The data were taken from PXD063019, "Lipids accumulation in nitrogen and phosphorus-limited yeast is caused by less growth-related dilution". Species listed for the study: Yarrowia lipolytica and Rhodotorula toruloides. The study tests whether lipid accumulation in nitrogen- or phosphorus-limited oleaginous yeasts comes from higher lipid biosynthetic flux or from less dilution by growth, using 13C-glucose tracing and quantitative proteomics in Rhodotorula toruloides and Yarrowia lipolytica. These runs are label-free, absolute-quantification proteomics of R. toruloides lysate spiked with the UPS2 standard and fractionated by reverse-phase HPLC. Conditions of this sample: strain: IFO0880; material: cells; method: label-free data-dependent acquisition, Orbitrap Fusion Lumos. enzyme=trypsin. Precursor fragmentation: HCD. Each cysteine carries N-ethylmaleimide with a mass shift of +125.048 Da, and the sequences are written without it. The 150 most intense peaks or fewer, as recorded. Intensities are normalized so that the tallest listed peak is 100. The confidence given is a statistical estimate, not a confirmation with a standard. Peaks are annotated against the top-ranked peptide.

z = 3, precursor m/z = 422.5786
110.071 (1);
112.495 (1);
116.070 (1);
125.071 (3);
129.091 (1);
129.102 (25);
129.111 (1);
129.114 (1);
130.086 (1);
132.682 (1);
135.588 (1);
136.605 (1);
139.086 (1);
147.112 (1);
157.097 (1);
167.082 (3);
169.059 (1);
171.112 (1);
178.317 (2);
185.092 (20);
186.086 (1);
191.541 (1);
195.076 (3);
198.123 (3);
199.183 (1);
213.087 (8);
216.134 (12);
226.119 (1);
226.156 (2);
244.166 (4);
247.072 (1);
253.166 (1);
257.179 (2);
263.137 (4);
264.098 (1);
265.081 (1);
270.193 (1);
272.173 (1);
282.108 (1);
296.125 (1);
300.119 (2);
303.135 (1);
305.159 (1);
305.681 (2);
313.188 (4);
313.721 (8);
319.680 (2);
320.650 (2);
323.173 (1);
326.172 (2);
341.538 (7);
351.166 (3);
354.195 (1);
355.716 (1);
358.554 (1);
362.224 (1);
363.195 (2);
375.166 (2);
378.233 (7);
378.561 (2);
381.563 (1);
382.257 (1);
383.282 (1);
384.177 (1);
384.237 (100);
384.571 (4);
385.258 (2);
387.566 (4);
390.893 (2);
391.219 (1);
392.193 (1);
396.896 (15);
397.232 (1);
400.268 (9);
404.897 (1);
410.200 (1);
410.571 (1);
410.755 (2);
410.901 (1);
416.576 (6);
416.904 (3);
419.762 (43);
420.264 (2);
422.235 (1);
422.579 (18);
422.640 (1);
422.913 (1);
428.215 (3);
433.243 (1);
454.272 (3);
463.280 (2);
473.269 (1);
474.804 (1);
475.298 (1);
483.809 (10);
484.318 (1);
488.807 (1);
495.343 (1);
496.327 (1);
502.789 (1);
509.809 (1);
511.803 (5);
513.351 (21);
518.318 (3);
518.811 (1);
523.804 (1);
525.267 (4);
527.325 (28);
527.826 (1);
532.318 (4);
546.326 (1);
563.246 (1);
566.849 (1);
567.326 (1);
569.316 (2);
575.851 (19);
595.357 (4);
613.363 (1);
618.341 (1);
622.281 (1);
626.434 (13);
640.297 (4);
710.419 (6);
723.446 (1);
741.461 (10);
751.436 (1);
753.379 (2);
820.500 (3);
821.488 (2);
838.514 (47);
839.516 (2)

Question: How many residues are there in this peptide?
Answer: Its length is 11 residues.

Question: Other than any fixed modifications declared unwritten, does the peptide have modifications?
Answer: No, none to report.

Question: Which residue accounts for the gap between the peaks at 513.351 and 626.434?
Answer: The spacing of 113.083 matches leucine or isoleucine (L/I), whose residue mass is 113.084.

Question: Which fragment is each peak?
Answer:
147.112  y1
244.166  y2
400.268  y3
513.351  y4
257.179  y4^2
626.434  y5
313.721  y5^2
741.461  y6
838.514  y7
419.762  y7^2
483.809  y8^2
527.325  y9^2
575.851  y10^2
384.237  y10^3
213.087  b2
300.119  b3
428.215  b4
525.267  b5
263.137  b5^2
640.297  b6
320.650  b6^2
753.379  b7
129.102  y1-H2O
130.086  y1-NH3
226.156  y2-H2O
382.257  y3-H2O
495.343  y4-H2O
496.327  y4-NH3
723.446  y6-H2O
820.500  y7-H2O
821.488  y7-NH3
410.755  y7-H2O^2
474.804  y8-H2O^2
475.298  y8-NH3^2
518.318  y9-H2O^2
518.811  y9-NH3^2
566.849  y10-H2O^2
195.076  b2-H2O
282.108  b3-H2O
410.200  b4-H2O
622.281  b6-H2O
185.092  a2
416.576  precursor-H2O^3
416.904  precursor-NH3^3
422.579  precursor^3
198.123  int SK-H2O
216.134  int SK
270.193  int LR
313.188  int PSK
326.172  int PDL
595.357  int PDLLR
129.114  imm. R
384.571  y10^3 iso1
420.264  y7^2 iso1
422.913  precursor^3 iso1
527.826  y9^2 iso1
839.516  y7 iso1

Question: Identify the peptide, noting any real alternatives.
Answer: DPSKPDLLRPK 0.99